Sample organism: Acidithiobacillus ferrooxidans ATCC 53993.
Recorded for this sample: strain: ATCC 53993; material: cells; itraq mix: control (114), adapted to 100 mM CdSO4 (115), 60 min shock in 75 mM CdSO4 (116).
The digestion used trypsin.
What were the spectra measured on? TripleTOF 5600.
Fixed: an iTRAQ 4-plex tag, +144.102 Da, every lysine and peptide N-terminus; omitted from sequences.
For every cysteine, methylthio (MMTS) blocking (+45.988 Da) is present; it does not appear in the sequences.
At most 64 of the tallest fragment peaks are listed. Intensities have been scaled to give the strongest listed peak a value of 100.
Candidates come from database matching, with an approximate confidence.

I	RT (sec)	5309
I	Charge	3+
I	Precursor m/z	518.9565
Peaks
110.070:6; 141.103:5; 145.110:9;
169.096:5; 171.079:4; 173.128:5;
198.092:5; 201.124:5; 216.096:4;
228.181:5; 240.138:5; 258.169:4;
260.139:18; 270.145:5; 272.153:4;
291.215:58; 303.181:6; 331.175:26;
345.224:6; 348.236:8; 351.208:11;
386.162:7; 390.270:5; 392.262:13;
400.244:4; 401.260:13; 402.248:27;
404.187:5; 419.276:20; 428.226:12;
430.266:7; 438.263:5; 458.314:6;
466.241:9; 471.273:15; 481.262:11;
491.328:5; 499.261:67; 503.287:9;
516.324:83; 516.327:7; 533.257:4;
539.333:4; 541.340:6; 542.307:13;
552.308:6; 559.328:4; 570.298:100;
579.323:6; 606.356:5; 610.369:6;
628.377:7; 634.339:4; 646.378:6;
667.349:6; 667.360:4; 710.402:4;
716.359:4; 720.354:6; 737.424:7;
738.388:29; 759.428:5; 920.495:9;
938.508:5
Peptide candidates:
1. VTLTSMATDVTK, probable
PTMs: only the fixed ones; Theoretical neutral mass: 1553.8578 Da; Precursor error: -6.5 ppm; Matched intensity: 16%; Backbone bonds with an ion: 7 of 11; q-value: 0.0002; Precursor neutral mass: 1553.848 Da; Residues whose order the peaks leave open: V1-T2, T4-S5, M6-T8
Identified fragments:
145.110  intact tag
291.215  y1+
345.224  b2+
392.262  y2+
458.314  b3+
491.328  y3+
541.340  b4-H2O+
606.356  y4+
628.377  b5-H2O+
646.378  b5+
759.428  b6-H2O+